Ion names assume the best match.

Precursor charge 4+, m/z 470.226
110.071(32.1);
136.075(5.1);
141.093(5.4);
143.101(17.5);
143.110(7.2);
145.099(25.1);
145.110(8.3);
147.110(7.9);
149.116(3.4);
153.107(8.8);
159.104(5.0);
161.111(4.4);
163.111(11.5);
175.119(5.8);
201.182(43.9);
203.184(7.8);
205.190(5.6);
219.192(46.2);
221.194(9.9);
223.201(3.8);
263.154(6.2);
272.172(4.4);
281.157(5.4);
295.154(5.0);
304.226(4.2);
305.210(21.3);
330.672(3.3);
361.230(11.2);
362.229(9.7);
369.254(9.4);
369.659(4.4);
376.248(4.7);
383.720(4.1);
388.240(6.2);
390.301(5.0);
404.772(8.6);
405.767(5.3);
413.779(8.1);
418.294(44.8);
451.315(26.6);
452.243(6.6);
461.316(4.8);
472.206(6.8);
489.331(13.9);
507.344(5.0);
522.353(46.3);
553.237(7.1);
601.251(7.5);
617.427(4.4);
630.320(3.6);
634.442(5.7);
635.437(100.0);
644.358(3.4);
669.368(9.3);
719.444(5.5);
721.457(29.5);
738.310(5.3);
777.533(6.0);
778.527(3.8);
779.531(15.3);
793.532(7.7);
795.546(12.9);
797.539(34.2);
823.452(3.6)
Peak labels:
Imm-H 110.071
Imm-Y 136.075
y1 175.119
b2(2+) 295.154
tag ion 305.210
b3(2+) 330.672
y5(2+) 369.659
b1 452.243
y3 472.206
y8(2+) 553.237
y4 601.251
b8-H2O(2+) 630.320
y5 738.310
Candidate: [+304.2054]-M[+15.9949]HAIGFYHEHC[+57.0215]R
Reliability: 70%
Could also be: none

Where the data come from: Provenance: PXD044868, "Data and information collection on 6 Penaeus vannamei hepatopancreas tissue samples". Species of origin: Penaeus vannamei. The sample: material: hepatopancreas; treatment: white spot syndrome virus infection; time: 12 h post infection. The proteins had been digested by trypsin. Instrument | Q Exactive HF.